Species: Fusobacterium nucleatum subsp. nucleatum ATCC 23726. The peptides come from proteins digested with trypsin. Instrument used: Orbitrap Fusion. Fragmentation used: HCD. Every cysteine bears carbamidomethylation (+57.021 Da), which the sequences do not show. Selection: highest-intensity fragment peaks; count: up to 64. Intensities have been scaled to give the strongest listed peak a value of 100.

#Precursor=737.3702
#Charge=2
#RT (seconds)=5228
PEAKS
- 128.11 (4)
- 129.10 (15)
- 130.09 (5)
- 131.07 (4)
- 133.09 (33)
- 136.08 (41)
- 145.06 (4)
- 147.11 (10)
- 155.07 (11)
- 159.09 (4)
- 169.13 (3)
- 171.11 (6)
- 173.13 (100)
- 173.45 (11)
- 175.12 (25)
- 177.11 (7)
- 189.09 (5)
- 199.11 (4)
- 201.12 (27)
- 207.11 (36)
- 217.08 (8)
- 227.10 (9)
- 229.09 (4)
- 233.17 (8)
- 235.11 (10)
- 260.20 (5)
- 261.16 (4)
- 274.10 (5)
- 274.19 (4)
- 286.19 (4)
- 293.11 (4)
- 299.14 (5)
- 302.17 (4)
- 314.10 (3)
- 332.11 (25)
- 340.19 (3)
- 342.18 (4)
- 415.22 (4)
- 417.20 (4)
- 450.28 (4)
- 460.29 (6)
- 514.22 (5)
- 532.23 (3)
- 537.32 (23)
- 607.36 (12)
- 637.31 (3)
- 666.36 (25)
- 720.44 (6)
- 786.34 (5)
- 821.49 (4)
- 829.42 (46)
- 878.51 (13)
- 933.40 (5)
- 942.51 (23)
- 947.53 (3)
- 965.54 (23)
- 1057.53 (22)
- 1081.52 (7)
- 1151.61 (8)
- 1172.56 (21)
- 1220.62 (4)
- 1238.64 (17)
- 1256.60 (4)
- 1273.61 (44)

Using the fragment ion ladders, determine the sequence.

Precursor record: m/z 737.3702 | charge 2+ | neutral mass 1472.726 Da.

For the y series, read from the C-terminus and start from water plus a proton (19.018):
y1 175.12: +156.10 = R
y3 450.28: +275.16 = a gap (could be F + K, in either order)
y4 537.32: +87.04 = S
y5 666.36: +129.04 = E
y6 829.42: +163.06 = Y
y7 942.51: +113.09 = L/I
y8 1057.53: +115.02 = D
y9 1172.56: +115.03 = D
y10 1273.61: +101.05 = T
Step from the final y ion to the whole peptide (MH+): 200.12 = a gap (could be L/I + S, or T + V, in either order)

With a proton (1.007) as the starting point, the b ladder from the N-terminus reads:
b2 201.12: +200.11 = a gap (could be L/I + S, or T + V, in either order)
b3 302.17: +101.05 = T
b4 417.20: +115.03 = D
b5 532.23: +115.03 = D

Sequence with mass gaps: (200.11 Da)TDDLYES(275.16 Da)R. Read L as L or I.

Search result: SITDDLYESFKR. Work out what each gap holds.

The gap of 200.11 is SI, calculated 200.116.
The gap of 275.16 is FK, calculated 275.163.
The peptide's calculated mass is 1472.715 Da.

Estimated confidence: highly likely, 90%
Peaks accounted for:
175.12	y1
450.28	y3
537.32	y4
666.36	y5
829.42	y6
415.22	y6^2
942.51	y7
1057.53	y8
1172.56	y9
1273.61	y10
637.31	y10^2
201.12	b2
302.17	b3
417.20	b4
532.23	b5
286.19	y2-17
514.22	b5-18
173.13	a2
189.09	int. TD-28
207.11	int. SF-28
217.08	int. TD
235.11	int. SF
293.11	int. YE
314.10	int. TDD-18
332.11	int. TDD
136.08	immonium Y